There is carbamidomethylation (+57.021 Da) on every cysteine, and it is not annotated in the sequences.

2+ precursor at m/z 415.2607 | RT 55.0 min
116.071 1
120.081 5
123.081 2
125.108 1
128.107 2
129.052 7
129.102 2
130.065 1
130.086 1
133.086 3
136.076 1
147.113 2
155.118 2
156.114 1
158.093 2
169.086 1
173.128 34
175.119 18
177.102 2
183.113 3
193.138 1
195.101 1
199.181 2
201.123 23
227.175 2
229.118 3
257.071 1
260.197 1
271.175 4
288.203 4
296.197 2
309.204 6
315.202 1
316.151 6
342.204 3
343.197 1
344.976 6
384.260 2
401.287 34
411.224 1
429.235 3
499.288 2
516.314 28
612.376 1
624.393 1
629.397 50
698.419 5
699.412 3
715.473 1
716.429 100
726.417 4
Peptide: ISLDLLR [confident]
PTMs: none; Calculated mass: 828.5069 Da; Bonds covered: 6 of 6; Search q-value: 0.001; Precursor neutral mass: 828.507 Da
Fragment annotation:
m/z 158.093: y1-NH3
m/z 173.128: a2
m/z 175.119: y1
m/z 183.113: b2-H2O
m/z 199.181: internal-LL-CO
m/z 201.123: b2
m/z 227.175: internal-LL
m/z 229.118: internal-LD
m/z 271.175: y2-NH3
m/z 288.203: y2
m/z 296.197: b3-H2O
m/z 315.202: y5++
m/z 316.151: internal-SLD
m/z 342.204: internal-LDL
m/z 384.260: y3-NH3
m/z 401.287: y3
m/z 411.224: b4-H2O
m/z 429.235: b4
m/z 499.288: y4-NH3
m/z 516.314: y4
m/z 612.376: y5-NH3
m/z 629.397: y5
m/z 698.419: y6-H2O
m/z 716.429: y6

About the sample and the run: The specimen is from Mus musculus. Sample conditions: strain: E14 mouse embryonic stem cells; material: cell lysate; genotype: stable expression of human PADI4; extract: cyclic peptide pull-down. Cleaved with trypsin. Fragment spectra were generated by HCD and measured on Q Exactive.